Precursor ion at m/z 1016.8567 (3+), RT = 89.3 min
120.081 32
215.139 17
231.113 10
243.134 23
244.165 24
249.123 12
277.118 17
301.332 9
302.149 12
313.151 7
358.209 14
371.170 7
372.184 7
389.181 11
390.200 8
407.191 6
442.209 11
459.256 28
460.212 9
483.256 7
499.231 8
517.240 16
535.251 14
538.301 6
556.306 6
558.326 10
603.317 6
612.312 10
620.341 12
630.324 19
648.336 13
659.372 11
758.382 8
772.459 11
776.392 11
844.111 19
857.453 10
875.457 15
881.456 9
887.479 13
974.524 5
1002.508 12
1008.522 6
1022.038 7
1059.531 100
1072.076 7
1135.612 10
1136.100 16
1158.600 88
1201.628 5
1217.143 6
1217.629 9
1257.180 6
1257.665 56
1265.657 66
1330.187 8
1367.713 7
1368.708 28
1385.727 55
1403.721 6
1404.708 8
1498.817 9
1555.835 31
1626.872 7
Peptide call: ELFEPYGAVYQINVLRDRSQNPPQSK, probability 90%
Mods: none; Theoretical neutral mass: 3047.5465 Da; Precursor error: +0.6 ppm; Source protein: CUGBP Elav-like family member 2 (Celf2, Q9Z0H4); Position in protein: 58-83; Organism: Mus musculus
Interpreted peaks:
120.081 32 imm. F
215.139 17 a2
231.113 10 none
243.134 23 b2
244.165 24 none
249.123 12 none
277.118 17 none
301.332 9 none
302.149 12 none
313.151 7 internal PQS
358.209 14 none
371.170 7 none
372.184 7 none
389.181 11 internal PYGA
390.200 8 b3
407.191 6 none
442.209 11 none
459.256 28 y4
460.212 9 none
483.256 7 none
499.231 8 none
517.240 16 none
535.251 14 none
538.301 6 y5-H2O
556.306 6 y5
558.326 10 none
603.317 6 none
612.312 10 none
620.341 12 none
630.324 19 none
648.336 13 y11-NH3^2
659.372 11 none
758.382 8 none
772.459 11 none
776.392 11 none
844.111 19 none
857.453 10 none
875.457 15 none
881.456 9 none
887.479 13 none
974.524 5 none
1002.508 12 none
1008.522 6 none
1022.038 7 y17^2
1059.531 100 none
1072.076 7 none
1135.612 10 y20^2
1136.100 16 none
1158.600 88 none
1201.628 5 none
1217.143 6 y21^2
1217.629 9 none
1257.180 6 none
1257.665 56 none
1265.657 66 y22^2
1330.187 8 y23^2
1367.713 7 none
1368.708 28 none
1385.727 55 none
1403.721 6 y24^2
1404.708 8 none
1498.817 9 none
1555.835 31 none
1626.872 7 none

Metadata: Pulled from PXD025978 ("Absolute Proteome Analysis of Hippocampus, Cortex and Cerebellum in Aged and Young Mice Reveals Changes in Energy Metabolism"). The origin of the sample is Mus musculus. The protein sample was treated with trypsin for digestion. Note that the data were acquired on Q Exactive HF with HCD fragmentation.